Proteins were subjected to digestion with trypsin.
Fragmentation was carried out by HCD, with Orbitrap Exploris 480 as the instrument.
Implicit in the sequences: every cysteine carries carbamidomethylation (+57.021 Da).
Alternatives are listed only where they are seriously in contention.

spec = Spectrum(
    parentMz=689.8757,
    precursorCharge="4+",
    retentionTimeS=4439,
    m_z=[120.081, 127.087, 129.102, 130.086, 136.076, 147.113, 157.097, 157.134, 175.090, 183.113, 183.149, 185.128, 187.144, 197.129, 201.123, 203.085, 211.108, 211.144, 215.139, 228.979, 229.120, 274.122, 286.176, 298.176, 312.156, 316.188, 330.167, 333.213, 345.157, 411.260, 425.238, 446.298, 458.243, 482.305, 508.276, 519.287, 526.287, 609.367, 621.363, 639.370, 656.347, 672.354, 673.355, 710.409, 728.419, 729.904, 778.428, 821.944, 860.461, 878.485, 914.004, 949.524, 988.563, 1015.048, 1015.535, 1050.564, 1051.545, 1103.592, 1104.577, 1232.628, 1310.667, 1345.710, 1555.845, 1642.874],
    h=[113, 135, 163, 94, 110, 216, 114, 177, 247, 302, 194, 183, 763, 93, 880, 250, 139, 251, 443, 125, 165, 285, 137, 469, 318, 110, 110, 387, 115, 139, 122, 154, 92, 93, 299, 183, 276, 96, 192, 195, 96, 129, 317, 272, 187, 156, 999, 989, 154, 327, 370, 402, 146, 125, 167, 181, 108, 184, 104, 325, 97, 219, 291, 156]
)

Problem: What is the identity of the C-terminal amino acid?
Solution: The residue is lysine (K).

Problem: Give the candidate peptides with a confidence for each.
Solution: EVTLTIAMAAISPLIEDKNHYISVK
Match probability: 0.99

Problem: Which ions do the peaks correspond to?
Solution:
  129.102 y1-H2O+
  130.086 y1-NH3+
  136.076 immonium Y
  147.113 y1+
  157.134 internal-IA-CO
  175.090 internal-AM-CO
  183.149 internal-PL-CO
  185.128 internal-IA
  201.123 a2+
  203.085 internal-AM
  211.108 b2-H2O+
  211.144 internal-PL
  215.139 y4-NH3++
  229.120 b2+
  274.122 internal-AMA
  286.176 internal-TIA
  298.176 internal-ISP
  312.156 b3-H2O+
  316.188 y3-NH3+
  330.167 b3+
  333.213 y3+
  345.157 internal-AMAA
  411.260 internal-ISPL
  425.238 b4-H2O+
  446.298 y4+
  519.287 y13+++
  526.287 b5-H2O+
  609.367 y5+
  639.370 b6-H2O+
  673.355 y11++
  710.409 b7-H2O+
  728.419 b7+
  729.904 y12++
  778.428 y13++
  821.944 y14++
  860.461 y7+
  878.485 y15++
  914.004 y16++
  949.524 y17++
  988.563 y8+
  1015.048 y18++
  1050.564 y19++
  1103.592 y9+
  1232.628 y10+
  1345.710 y11+
  1555.845 y13+
  1642.874 y14+